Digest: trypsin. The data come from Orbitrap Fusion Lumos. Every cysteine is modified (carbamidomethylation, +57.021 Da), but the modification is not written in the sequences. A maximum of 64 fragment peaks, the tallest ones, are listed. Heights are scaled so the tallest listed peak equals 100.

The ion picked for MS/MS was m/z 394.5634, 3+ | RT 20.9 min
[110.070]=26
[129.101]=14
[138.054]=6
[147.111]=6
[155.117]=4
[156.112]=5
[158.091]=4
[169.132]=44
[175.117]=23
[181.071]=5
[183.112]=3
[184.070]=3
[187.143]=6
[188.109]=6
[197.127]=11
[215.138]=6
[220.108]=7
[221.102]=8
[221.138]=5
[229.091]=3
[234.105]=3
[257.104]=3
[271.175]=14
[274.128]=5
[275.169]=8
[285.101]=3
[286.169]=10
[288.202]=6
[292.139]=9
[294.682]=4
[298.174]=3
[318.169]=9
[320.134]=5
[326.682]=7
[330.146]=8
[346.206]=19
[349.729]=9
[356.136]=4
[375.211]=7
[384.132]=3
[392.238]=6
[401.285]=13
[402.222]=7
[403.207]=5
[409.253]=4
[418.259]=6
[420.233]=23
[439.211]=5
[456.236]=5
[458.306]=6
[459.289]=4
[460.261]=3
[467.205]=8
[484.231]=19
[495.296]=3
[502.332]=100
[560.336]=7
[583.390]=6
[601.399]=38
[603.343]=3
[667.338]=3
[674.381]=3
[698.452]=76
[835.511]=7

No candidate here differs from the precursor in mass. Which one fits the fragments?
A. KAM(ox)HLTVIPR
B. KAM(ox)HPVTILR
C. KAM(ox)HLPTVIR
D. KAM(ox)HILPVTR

Candidate B, KAM(ox)HPVTILR. Ion types: b and y; matched: 6 for A, 10 for B, 7 for C and 6 for D.

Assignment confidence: 99%
Identified fragments: imm(H) 110.070 | y1-NH3 158.091 | PV-CO internal 169.132 | y1 175.117 | b2-NH3 183.112 | TI-CO internal 187.143 | PV internal 197.127 | TI internal 215.138 | b4-NH3++ 234.105 | M(ox)H-CO internal 257.104 | y2-NH3 271.175 | M(ox)H internal 285.101 | y2 288.202 | PVT internal 298.174 | b3-NH3 330.146 | y6++ 349.729 | AM(ox)H internal 356.136 | y3 401.285 | y7-H2O++ 409.253 | y7++ 418.259 | b4-CH4SO 420.233 | a4 456.236 | b4-NH3 467.205 | b4 484.231 | y4 502.332 | y5-H2O 583.390 | y5 601.399 | y6 698.452 | y7 835.511